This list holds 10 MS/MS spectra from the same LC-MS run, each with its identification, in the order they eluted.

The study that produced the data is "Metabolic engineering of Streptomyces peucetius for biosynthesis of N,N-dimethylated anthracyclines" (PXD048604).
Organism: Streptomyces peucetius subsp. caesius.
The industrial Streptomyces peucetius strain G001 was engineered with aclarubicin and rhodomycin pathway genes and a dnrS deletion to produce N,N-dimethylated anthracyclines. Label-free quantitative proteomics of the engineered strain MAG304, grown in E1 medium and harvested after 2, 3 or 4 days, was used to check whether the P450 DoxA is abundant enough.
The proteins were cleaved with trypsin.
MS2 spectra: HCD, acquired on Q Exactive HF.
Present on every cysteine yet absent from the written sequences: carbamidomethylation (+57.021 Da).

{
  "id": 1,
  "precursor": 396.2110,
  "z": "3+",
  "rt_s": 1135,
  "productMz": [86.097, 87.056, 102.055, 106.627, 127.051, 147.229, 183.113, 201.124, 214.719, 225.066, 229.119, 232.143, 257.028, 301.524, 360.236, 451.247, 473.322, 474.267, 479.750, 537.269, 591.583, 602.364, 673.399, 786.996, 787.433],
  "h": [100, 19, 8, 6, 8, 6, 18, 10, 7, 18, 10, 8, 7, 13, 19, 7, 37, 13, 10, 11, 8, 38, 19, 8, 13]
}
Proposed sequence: LDGNNAELGRK [99%]
Marked peaks:
* 86.097 = Imm-L/I
* 87.056 = Imm-N
* 102.055 = Imm-E
* 201.124 = a2
* 229.119 = b2
* 360.236 = y3
* 451.247 = y8^2+
* 473.322 = y4
* 537.269 = y10^2+
* 602.364 = y5
* 673.399 = y6
* 787.433 = y7

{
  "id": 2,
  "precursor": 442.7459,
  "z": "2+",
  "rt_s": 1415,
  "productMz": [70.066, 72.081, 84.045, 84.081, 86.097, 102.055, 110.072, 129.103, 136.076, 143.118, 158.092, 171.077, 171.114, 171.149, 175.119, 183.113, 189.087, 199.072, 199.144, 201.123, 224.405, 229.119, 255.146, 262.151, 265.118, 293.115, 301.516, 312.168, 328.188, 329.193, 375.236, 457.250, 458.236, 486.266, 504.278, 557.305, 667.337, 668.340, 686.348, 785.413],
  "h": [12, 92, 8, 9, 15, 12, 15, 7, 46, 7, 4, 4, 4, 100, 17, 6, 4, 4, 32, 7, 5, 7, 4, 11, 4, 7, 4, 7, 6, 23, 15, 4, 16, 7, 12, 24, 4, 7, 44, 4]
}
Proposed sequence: VVEVEGPR [99%]
Marked peaks:
* 70.066 = Imm-P
* 72.081 = Imm-V
* 84.045 = Imm-E-18
* 102.055 = Imm-E
* 158.092 = y1-17
* 171.149 = a2
* 175.119 = y1
* 199.144 = b2
* 201.123 = int. VE-28
* 229.119 = int. VE
* 255.146 = y2-17
* 312.168 = y3-17
* 328.188 = b3
* 329.193 = y3
* 458.236 = y4
* 557.305 = y5
* 668.340 = y6-18
* 686.348 = y6
* 785.413 = y7

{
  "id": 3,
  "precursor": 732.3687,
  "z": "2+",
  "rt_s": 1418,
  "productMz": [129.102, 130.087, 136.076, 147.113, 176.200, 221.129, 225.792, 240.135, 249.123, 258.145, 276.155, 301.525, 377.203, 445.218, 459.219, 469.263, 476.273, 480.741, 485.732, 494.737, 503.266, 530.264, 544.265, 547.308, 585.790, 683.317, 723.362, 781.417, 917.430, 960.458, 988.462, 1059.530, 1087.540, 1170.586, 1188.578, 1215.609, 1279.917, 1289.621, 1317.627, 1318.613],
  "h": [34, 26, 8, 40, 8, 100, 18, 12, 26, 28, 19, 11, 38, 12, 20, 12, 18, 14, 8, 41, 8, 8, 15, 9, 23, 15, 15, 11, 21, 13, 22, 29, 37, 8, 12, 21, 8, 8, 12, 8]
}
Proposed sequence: TFYDRPHAVTEK [99%]
Marked peaks:
* 129.102 = y1-18
* 130.087 = y1-17
* 136.076 = Imm-Y
* 147.113 = y1
* 221.129 = a2
* 249.123 = b2
* 258.145 = y2-18
* 276.155 = y2
* 377.203 = y3
* 459.219 = b7^2+
* 469.263 = y8^2+
* 476.273 = y4
* 485.732 = b8-18^2+
* 494.737 = b8^2+
* 544.265 = b9^2+
* 547.308 = y5
* 585.790 = b10-18^2+
* 683.317 = b5
* 723.362 = parent-18^2+
* 781.417 = y7
* 917.430 = b7
* 988.462 = b8
* 1059.530 = a9
* 1087.540 = b9
* 1170.586 = b10-18
* 1188.578 = b10
* 1215.609 = y10
* 1289.621 = a11
* 1317.627 = b11

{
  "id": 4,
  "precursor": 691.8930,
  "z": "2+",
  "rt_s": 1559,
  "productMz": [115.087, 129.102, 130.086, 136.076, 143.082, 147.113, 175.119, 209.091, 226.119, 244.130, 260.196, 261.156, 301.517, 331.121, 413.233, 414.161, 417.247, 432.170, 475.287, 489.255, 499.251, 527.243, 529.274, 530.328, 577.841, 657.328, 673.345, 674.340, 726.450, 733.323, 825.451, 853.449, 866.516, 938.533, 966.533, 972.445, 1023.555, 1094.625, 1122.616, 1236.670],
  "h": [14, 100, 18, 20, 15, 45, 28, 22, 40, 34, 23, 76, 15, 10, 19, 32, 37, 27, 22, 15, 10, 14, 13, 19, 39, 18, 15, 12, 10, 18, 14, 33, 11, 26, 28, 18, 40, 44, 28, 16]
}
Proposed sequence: IDSGRQPVIGVNK [99%]
Marked peaks:
* 129.102 = y1-18
* 130.086 = y1-17
* 147.113 = y1
* 226.119 = int. QP
* 244.130 = y2-17
* 261.156 = y2
* 417.247 = y4
* 529.274 = b5
* 530.328 = y5
* 577.841 = y11^2+
* 657.328 = b6
* 726.450 = y7
* 825.451 = a8
* 853.449 = b8
* 966.533 = b9
* 1023.555 = b10
* 1094.625 = a11
* 1122.616 = b11
* 1236.670 = b12

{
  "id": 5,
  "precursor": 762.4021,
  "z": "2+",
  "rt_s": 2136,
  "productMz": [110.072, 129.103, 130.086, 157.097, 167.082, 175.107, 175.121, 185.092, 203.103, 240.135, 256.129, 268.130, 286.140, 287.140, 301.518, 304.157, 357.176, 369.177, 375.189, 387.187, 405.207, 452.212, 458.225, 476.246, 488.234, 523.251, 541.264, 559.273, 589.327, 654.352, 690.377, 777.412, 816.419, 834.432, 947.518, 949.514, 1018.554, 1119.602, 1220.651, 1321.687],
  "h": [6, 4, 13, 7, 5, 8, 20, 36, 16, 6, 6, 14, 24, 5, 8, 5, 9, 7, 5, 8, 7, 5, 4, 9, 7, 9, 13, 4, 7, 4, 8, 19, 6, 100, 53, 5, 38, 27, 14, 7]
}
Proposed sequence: TTTTTALGSTLATER [99%]
Marked peaks:
* 175.107 = a2
* 175.121 = y1
* 185.092 = b2-18
* 203.103 = b2
* 286.140 = b3-18
* 287.140 = y2-17
* 304.157 = y2
* 375.189 = int. TTTA
* 387.187 = b4-18
* 405.207 = y3
* 476.246 = y4
* 488.234 = b5-18
* 559.273 = b6-18
* 589.327 = y5
* 690.377 = b7
* 777.412 = y7
* 816.419 = b9-18
* 834.432 = b9
* 947.518 = y9
* 1018.554 = y10
* 1119.602 = b12
* 1220.651 = b13
* 1321.687 = y13

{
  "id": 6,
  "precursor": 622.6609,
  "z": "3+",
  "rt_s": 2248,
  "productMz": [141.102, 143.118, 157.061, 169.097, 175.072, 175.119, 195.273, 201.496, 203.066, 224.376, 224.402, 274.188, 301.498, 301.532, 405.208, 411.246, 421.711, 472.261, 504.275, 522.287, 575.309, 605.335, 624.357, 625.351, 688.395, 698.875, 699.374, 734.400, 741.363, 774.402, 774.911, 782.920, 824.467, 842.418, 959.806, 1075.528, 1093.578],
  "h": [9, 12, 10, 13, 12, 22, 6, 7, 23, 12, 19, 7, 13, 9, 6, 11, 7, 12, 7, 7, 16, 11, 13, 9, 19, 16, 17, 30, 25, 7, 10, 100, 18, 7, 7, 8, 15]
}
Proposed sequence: SDVPAFRPGDTVNVHVR [99%]
Marked peaks:
* 141.102 = int. PA-28
* 169.097 = int. PA
* 175.072 = a2
* 175.119 = y1
* 203.066 = b2
* 274.188 = y2
* 411.246 = y3
* 522.287 = y14^3+
* 624.357 = y5
* 698.875 = y12^2+
* 699.374 = y12^2+ 13C
* 734.400 = y13^2+
* 774.402 = y14-17^2+
* 782.920 = y14^2+
* 824.467 = y7
* 1093.578 = y10

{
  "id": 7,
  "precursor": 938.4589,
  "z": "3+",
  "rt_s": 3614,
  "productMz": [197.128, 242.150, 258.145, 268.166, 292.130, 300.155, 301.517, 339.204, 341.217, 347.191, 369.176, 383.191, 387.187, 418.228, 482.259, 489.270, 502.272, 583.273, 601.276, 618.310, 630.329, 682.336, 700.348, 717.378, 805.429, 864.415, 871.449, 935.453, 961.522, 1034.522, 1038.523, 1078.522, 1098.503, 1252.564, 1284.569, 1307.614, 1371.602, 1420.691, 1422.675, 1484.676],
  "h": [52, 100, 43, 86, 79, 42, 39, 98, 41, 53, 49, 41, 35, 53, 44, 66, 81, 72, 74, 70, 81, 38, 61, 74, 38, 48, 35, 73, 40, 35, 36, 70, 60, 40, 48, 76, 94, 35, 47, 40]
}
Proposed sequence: VAESVDVPVAAYQISGEYAM[+15.9949]VEAAAEK [99%]
Marked peaks:
* 197.128 = int. VP
* 242.150 = int. QI
* 258.145 = y2-18
* 268.166 = int. PVA
* 292.130 = int. YQ
* 300.155 = b3
* 339.204 = int. PVAA
* 347.191 = y3
* 369.176 = b4-18
* 387.187 = b4
* 418.228 = y4
* 489.270 = y5
* 583.273 = b6-18
* 601.276 = b6
* 618.310 = y6
* 682.336 = b7-18
* 700.348 = b7
* 717.378 = y7
* 864.415 = y8
* 871.449 = y9-64
* 935.453 = y9
* 1098.503 = y10
* 1284.569 = y12
* 1371.602 = y13
* 1420.691 = y14-64
* 1484.676 = y14

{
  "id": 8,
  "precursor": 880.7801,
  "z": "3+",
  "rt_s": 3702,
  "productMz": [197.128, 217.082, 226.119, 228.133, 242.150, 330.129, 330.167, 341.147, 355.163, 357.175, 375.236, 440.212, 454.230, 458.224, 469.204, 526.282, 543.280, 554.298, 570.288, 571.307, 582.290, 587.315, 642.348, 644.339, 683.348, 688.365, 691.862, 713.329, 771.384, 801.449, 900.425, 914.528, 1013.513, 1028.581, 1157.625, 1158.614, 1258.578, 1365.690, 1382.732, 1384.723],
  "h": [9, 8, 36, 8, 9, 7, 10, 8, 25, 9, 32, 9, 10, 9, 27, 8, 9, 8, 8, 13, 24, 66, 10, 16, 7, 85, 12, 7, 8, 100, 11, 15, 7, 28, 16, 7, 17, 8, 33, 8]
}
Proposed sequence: AAVSELAEELNMPQENLITPDTVR [99%]
Marked peaks:
* 217.082 = int. SE
* 226.119 = int. PQ
* 228.133 = int. LN
* 242.150 = b3
* 330.129 = int. AEE
* 330.167 = int. SEL
* 355.163 = int. PQE
* 357.175 = int. ELN
* 375.236 = y3
* 440.212 = b5-18
* 458.224 = b5
* 469.204 = int. PQEN
* 570.288 = y5-17
* 571.307 = b6
* 582.290 = int. PQENL
* 587.315 = y5
* 642.348 = b7
* 683.348 = y12-17^2+
* 688.365 = y6
* 691.862 = y12^2+
* 771.384 = b8
* 801.449 = y7
* 900.425 = b9
* 914.528 = y8
* 1013.513 = b10
* 1028.581 = y9
* 1157.625 = y10
* 1258.578 = b12
* 1365.690 = y12-17
* 1382.732 = y12

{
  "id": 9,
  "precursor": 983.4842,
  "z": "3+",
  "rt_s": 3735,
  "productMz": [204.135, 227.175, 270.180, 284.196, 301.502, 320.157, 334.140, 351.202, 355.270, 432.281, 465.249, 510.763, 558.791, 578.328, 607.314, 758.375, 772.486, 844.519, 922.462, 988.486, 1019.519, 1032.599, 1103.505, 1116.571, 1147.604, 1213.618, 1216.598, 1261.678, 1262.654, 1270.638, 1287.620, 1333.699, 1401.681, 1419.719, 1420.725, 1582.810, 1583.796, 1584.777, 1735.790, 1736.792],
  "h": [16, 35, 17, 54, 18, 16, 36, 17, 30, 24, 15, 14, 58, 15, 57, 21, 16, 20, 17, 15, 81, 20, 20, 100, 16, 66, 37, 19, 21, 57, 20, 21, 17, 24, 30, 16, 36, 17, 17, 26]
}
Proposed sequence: AFDLGVTHFDLANNYGPPPGSAELNFGK [99%]
Marked peaks:
* 204.135 = y2
* 270.180 = int. LGV
* 334.140 = b3
* 351.202 = y3
* 465.249 = y4
* 558.791 = y11^2+
* 578.328 = y5
* 607.314 = y12^2+
* 758.375 = b14^2+
* 922.462 = y9
* 988.486 = b9
* 1019.519 = y10
* 1103.505 = b10
* 1116.571 = y11
* 1213.618 = y12
* 1216.598 = b11
* 1270.638 = y13
* 1287.620 = b12
* 1401.681 = b13
* 1735.790 = b16
* 1736.792 = b16 13C

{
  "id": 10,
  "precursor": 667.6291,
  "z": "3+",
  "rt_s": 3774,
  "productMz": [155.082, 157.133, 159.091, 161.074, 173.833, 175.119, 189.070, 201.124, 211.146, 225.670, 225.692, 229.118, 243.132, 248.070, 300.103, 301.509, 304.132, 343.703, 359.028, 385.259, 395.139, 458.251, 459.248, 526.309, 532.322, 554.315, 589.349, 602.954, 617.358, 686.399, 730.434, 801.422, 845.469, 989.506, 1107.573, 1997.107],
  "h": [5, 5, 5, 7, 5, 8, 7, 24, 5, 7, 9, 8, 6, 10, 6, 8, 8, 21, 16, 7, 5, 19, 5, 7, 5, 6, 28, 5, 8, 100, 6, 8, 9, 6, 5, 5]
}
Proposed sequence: SCFCGSALEGMDPGFRLP [90%]
Marked peaks:
* 155.082 = int. PG
* 161.074 = int. GM-28
* 189.070 = int. GM
* 211.146 = y2-18
* 243.132 = int. LE
* 248.070 = b2
* 343.703 = y6^2+
* 385.259 = y3
* 395.139 = b3
* 458.251 = int. PGFR
* 532.322 = y4
* 589.349 = y5
* 686.399 = y6
* 801.422 = y7
* 989.506 = y9